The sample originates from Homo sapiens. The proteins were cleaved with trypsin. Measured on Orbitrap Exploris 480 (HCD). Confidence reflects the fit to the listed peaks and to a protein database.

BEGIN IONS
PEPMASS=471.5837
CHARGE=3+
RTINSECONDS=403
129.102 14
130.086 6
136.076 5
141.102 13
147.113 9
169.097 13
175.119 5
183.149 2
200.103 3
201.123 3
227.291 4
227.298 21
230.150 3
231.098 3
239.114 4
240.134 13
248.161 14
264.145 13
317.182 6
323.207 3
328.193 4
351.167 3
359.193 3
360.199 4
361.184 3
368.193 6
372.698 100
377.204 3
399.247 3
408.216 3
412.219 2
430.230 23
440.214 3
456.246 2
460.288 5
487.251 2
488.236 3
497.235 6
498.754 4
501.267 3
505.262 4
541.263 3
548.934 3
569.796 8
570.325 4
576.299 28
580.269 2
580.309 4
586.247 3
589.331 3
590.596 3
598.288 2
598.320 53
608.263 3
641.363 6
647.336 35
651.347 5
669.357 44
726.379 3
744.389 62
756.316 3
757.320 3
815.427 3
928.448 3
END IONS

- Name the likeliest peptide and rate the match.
  KTEAPAAPAAQETK
Estimated probability: 0.99

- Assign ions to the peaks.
  129.102 is y1-H2O+, 130.086 is y1-NH3+, 141.102 is int AP-CO, 147.113 is y1+, 169.097 is int AP, 200.103 is int AQ, 230.150 is b2+, 231.098 is int TE, 240.134 is int APA, 248.161 is y2+, 264.145 is b5++, 359.193 is b3+, 368.193 is int PAAQ, 372.698 is y7++, 377.204 is y3+, 408.216 is y8++, 412.219 is b4-H2O+, 430.230 is b4+, 487.251 is y4-H2O+, 488.236 is y4-NH3+, 497.235 is int PAAQE, 505.262 is y4+, 570.325 is a6+, 576.299 is y5+, 580.309 is b6-H2O+, 598.288 is int PAAQET, 598.320 is b6+, 641.363 is a7+, 647.336 is y6+, 651.347 is b7-H2O+, 669.357 is b7+, 726.379 is y7-H2O+, 744.389 is y7+, 815.427 is y8+